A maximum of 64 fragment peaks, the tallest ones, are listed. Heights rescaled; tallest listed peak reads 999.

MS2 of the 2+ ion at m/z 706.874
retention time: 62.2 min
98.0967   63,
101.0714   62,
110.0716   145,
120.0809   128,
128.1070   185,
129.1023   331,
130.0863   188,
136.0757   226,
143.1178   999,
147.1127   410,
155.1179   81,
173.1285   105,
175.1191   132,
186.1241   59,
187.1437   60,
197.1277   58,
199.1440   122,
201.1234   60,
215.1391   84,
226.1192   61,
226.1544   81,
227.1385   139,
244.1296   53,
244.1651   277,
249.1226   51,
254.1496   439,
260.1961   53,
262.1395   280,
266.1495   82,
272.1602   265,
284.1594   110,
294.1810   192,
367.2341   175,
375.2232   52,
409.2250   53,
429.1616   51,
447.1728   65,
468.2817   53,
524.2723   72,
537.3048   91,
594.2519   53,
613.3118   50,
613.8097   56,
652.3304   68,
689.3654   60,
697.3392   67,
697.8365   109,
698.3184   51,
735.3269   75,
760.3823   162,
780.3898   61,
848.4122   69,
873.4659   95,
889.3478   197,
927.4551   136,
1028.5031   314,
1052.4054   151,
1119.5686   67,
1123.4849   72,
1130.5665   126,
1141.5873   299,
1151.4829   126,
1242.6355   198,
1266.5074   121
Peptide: (+57.02)-ITITFQDKDFK [moderate, 80%]
Fragment ions: 101.0714 -> Q immonium, 120.0809 -> F immonium, 129.1023 -> y1-H2O, 130.0863 -> y1-NH3, 143.1178 -> a1, 147.1127 -> y1, 187.1437 -> internal-TI-CO, 197.1277 -> internal-TI-H2O, 215.1391 -> internal-TI, 244.1296 -> internal-DK, 244.1651 -> a2, 249.1226 -> internal-TF, 254.1496 -> b2-H2O, 272.1602 -> b2, 294.1810 -> y2, 367.2341 -> b3-H2O, 468.2817 -> b4-H2O, 537.3048 -> y4, 613.3118 -> y10-NH3 2+, 613.8097 -> y10-NH3 2+ isotope, 652.3304 -> y5, 780.3898 -> y6, 927.4551 -> y7, 1028.5031 -> y8, 1119.5686 -> b9, 1141.5873 -> y9, 1242.6355 -> y10

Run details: The sample is from Mus musculus. Recorded for this sample: strain: C57BL/6; material: jejunum enterocytes. Protease for the digest: trypsin. Precursor fragmentation: HCD.